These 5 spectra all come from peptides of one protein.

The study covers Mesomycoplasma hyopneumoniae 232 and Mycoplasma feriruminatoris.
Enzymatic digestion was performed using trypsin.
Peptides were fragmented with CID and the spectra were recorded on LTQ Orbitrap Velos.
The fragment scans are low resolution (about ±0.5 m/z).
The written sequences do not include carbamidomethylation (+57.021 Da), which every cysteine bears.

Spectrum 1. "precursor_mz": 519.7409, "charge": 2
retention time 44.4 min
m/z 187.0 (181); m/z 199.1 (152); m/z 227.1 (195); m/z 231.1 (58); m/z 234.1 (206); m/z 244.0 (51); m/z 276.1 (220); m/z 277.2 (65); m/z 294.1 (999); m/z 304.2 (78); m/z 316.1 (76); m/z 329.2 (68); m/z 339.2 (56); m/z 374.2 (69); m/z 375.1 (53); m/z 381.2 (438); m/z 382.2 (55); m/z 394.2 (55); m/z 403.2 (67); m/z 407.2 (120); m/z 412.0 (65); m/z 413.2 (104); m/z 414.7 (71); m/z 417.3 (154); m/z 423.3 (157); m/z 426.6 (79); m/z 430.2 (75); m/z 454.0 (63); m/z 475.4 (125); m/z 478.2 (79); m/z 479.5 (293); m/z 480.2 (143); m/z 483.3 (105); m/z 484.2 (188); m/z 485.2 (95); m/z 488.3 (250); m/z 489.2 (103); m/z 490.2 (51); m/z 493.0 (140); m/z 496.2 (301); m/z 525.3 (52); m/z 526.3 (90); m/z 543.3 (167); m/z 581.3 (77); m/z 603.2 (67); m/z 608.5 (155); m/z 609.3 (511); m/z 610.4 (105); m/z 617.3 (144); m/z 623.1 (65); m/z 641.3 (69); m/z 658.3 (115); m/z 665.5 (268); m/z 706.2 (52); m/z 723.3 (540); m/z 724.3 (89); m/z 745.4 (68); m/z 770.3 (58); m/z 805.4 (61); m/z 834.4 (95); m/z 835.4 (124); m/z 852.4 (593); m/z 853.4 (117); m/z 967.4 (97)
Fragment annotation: y2+ 234.1; y3+ 381.2; y4+ 496.2; y5+ 609.3; y6+ 723.3; y7+ 852.4; y8+ 967.4; y8++ 484.2; b2+ 187.0; b3+ 316.1; b4+ 430.2; b5+ 543.3; b6+ 658.3; b7+ 805.4; y4-H2O+ 478.2; y6-NH3+ 706.2; y7-H2O+ 834.4; y7-NH3+ 835.4; b4-NH3+ 413.2; b5-H2O+ 525.3; b5-NH3+ 526.3; b6-NH3+ 641.3; y3+ M+1 382.2; y5+ M+1 610.4; y6+ M+1 724.3; y7+ M+1 853.4
Hits:
1) ADENLDFSK	99%

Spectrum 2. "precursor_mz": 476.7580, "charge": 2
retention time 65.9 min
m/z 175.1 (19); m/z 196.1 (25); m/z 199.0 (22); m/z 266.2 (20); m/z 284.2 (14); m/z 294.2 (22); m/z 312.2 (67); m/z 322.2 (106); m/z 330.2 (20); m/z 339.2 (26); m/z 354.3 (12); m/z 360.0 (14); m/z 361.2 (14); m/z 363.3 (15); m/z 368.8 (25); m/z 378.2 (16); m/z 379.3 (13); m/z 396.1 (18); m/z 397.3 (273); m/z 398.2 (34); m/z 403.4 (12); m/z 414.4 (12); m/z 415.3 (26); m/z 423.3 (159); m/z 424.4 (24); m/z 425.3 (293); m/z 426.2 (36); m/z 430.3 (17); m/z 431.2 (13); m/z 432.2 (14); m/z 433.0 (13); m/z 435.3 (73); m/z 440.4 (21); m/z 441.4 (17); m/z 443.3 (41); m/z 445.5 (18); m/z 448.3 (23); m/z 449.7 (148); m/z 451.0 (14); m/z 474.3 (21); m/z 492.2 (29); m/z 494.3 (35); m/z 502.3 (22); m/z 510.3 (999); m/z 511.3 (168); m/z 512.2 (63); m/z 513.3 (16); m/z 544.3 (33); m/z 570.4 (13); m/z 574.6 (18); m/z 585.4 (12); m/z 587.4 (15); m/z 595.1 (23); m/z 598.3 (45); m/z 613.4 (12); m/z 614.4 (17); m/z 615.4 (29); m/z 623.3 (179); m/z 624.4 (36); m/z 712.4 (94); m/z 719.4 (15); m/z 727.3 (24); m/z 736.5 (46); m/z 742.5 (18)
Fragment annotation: y2+ 322.2; y3+ 423.3; y4+ 510.3; y5+ 623.3; y6+ 736.5; y6++ 368.8; b4+ 443.3; y4-H2O+ 492.2; b2-H2O+ 199.0; b4-H2O+ 425.3; a4+ 415.3; a5+ 502.3; y3+ M+1 424.4; b4-H2O+ M+1 426.2; y4+ M+1 511.3; y5+ M+1 624.4
Hits:
1) ESLISTFR	99%

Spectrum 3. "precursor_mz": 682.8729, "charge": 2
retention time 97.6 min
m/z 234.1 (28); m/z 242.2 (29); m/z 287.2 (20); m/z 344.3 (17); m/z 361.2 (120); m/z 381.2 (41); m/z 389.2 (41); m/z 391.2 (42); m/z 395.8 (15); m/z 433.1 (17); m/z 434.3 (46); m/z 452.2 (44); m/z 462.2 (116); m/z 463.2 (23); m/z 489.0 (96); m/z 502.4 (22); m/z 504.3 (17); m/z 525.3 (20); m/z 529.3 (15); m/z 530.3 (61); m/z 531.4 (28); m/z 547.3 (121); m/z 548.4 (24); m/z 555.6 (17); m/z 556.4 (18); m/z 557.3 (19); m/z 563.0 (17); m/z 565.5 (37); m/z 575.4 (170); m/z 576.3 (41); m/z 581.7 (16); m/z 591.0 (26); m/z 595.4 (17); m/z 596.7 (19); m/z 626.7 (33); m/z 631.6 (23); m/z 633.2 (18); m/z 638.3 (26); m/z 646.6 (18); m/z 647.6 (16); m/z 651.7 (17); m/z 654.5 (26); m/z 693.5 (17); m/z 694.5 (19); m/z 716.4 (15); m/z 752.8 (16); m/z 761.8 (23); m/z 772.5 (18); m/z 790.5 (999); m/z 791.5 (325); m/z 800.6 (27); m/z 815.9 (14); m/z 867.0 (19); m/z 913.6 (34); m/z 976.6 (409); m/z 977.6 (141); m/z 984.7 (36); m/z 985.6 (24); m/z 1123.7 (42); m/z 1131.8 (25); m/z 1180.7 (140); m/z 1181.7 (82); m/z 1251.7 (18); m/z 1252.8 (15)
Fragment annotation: y2+ 234.1; y3+ 381.2; y4+ 452.2; y5+ 565.5; y7+ 790.5; y8+ 976.6; y8++ 489.0; y9+ 1123.7; y10+ 1180.7; y10++ 591.0; b3+ 242.2; b4+ 389.2; b5+ 575.4; b7+ 800.6; b8+ 913.6; b9+ 984.7; b10+ 1131.8; y4-H2O+ 434.3; b6-H2O+ 654.5; a4+ 361.2; a5+ or y5-H2O+ 547.3; b5+ M+1 576.3; y7+ M+1 791.5; y8+ M+1 977.6; b9+ M+1 985.6; y10+ M+1 1181.7
Hits:
1) IAGFWPQLAFSK	99%

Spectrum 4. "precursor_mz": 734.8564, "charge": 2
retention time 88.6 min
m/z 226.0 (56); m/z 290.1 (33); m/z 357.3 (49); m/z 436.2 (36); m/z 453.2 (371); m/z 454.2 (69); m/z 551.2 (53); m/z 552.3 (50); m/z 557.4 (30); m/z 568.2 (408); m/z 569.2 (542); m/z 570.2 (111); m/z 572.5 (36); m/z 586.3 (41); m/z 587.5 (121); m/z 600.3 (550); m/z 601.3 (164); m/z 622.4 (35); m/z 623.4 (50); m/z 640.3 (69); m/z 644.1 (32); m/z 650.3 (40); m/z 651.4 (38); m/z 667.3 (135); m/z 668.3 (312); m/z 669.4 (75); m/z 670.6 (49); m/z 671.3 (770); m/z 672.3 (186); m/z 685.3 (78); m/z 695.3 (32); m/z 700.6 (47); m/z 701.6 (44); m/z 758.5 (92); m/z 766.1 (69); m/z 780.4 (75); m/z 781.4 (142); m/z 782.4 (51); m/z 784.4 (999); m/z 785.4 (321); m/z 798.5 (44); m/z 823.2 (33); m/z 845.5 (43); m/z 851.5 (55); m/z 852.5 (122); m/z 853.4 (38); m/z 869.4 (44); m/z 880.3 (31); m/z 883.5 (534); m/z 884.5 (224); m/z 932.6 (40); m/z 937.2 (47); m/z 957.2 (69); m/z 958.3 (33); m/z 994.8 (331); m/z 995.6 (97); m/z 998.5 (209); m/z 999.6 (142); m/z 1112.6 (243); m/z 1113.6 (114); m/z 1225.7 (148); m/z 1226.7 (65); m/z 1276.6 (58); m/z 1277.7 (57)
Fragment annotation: y2+ 290.1; y3+ 453.2; y4+ 600.3; y5+ 671.3; y6+ 784.4; y7+ 883.5; y8+ 998.5; y9+ 1112.6; y10+ 1225.7; b3+ 357.3; b5+ 586.3; b6+ 685.3; b7+ 798.5; b8+ 869.4; y3-NH3+ 436.2; b5-H2O+ 568.2; b5-NH3+ 569.2; b6-H2O+ 667.3; b6-NH3+ 668.3; b7-H2O+ 780.4; b7-NH3+ 781.4; b8-H2O+ 851.5; b8-NH3+ 852.5; b11-H2O+ 1276.6; b5-NH3+ M+1 570.2; y4+ M+1 601.3; b6-NH3+ M+1 669.4; y5+ M+1 672.3; b7-NH3+ M+1 782.4; y6+ M+1 785.4; b8-NH3+ M+1 853.4; y7+ M+1 884.5; y9+ M+1 1113.6; y10+ M+1 1226.7
Hits:
1) QDINDVLAFYDR	99%

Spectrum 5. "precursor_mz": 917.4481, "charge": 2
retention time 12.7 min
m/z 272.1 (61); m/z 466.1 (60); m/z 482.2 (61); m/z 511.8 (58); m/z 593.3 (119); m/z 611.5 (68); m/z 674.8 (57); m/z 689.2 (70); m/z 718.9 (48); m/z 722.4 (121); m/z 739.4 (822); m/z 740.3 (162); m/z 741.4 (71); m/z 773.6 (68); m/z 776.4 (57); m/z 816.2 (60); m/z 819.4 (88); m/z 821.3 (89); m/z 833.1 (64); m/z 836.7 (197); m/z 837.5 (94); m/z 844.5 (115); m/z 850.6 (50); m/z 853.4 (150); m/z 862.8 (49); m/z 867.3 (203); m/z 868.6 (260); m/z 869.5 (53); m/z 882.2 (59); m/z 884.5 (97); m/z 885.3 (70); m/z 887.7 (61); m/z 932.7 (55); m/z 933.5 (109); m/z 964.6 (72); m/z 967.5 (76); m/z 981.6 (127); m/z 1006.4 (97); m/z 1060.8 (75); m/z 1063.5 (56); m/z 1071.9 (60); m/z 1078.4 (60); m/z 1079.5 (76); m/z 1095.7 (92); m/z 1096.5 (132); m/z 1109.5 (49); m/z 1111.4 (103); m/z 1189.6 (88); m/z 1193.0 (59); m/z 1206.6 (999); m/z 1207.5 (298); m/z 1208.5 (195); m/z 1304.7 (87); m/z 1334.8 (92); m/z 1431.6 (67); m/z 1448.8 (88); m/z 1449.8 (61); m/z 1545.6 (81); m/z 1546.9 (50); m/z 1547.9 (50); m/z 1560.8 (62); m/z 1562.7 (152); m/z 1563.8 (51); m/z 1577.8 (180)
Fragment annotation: y2+ 272.1; y6+ 739.4; y7+ 867.3; y8+ 981.6; y9+ 1109.5; y10+ 1206.6; y11+ 1334.8; y12+ 1448.8; y13+ 1577.8; b7+ 853.4; b8+ 967.5; b9+ 1095.7; b13+ 1562.7; y6-NH3+ 722.4; y7-NH3+ 850.6; y8-NH3+ 964.6; y10-NH3+ 1189.6; y12-NH3+ 1431.6; y13-NH3+ 1560.8; y14-H2O++ 844.5; b4-H2O+ 482.2; b5-NH3+ 611.5; b9-NH3+ 1078.4; y6+ M+1 740.3; y10+ M+1 1207.5; y12+ M+1 1449.8; b13+ M+1 1563.8
Hits:
1) KQENQPQNQPQNQPR	99%

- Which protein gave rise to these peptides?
  Uncharacterized protein (mhp445, Q600L0, Mesomycoplasma hyopneumoniae).

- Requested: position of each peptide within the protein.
  KQENQPQNQPQNQPR (32-46), ADENLDFSK (69-77), QDINDVLAFYDR (430-441), ESLISTFR (444-451), IAGFWPQLAFSK (503-514).

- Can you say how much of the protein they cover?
  Residues covered: 56; residues in the protein: 613; coverage: 9%.